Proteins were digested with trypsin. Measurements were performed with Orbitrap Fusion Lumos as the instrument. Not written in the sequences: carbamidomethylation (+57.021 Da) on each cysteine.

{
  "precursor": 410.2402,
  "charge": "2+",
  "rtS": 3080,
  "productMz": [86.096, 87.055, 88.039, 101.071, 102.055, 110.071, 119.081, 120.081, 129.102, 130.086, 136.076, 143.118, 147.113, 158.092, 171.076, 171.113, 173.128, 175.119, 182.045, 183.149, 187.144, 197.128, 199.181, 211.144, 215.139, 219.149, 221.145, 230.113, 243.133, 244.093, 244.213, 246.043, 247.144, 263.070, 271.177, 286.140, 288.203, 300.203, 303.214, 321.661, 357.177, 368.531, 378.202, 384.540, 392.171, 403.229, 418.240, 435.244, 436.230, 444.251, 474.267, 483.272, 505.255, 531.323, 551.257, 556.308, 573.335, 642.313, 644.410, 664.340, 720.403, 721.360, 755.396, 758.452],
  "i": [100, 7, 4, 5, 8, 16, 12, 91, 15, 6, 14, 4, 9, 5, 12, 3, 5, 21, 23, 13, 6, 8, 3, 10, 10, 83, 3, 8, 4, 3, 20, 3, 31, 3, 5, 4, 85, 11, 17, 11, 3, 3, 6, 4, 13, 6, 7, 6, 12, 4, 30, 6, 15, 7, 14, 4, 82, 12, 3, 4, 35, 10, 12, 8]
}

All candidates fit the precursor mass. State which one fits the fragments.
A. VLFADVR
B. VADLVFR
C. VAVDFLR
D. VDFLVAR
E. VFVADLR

Candidate E: VFVADLR. Matched fragment ions of the b and y series: 2 for A, 4 for B, 4 for C, 2 for D and 7 for E.

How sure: 99%
Peak labels: 86.096 -> imm L/I, 88.039 -> imm D, 120.081 -> imm F, 143.118 -> VA-CO internal, 158.092 -> y1-NH3, 171.113 -> VA internal, 175.119 -> y1, 219.149 -> a2, 247.144 -> b2, 271.177 -> y2-NH3, 286.140 -> VAD internal, 288.203 -> y2, 403.229 -> y3, 474.267 -> y4, 556.308 -> y5-NH3, 573.335 -> y5, 720.403 -> y6
Looks chimeric with: DM[Oxidation]PLLHICGR (3+), giving 263.070 -> b2, 392.171 -> y3, 505.255 -> y4, 642.313 -> y5, 755.396 -> y6